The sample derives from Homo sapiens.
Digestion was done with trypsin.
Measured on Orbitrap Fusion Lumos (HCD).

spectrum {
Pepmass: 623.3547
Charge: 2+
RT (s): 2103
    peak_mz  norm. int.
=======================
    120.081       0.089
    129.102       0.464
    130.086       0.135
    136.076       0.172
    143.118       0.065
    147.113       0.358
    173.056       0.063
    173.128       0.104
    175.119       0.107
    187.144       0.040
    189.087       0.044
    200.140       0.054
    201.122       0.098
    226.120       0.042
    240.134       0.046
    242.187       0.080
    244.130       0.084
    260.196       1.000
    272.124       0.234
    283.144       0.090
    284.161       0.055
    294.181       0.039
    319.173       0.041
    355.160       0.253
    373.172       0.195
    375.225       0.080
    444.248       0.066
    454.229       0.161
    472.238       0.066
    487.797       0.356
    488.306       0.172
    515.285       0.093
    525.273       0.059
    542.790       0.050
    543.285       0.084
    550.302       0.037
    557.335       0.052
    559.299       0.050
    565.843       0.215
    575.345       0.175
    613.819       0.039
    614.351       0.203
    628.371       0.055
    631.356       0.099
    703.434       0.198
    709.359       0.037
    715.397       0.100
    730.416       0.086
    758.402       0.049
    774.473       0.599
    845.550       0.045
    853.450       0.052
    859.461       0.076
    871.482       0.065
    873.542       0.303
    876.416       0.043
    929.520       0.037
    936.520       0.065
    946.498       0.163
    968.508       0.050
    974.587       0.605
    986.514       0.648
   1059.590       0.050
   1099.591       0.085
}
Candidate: DGVTVAKSIDLK
Match confidence: firm
Lower-ranked matches: nothing close
Chemical formula: C54H96N14O19
Mass error: -2.2 ppm
Explained intensity: 78%
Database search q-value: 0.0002
Protein match: 60 kDa heat shock protein, mitochondrial (HSPD1, P10809)
Residues: 76-87
Observed mass: 1244.695 Da
Matched peaks:
y2	260.196
b10	986.514
y9	974.587
y7	774.473
y1-H2O	129.102
y1	147.113
y9++	487.797
y8	873.542
b4-H2O	355.160
b3	272.124
y11++	565.843
prec-H2O++	614.351
y6	703.434
b4	373.172
y5	575.345
y4	488.306
b5-H2O	454.229
y1-NH3	130.086
internal-VT-CO	173.128
internal-VT	201.122
b11	1099.591
a3	244.130
y2-H2O	242.187
y3	375.225
a5	444.248
b5	472.238
b9	871.482
b2	173.056
b6-H2O	525.273
internal-AK	200.140
y5-H2O	557.335
b10-H2O	968.508
b8	758.402
b11++	550.302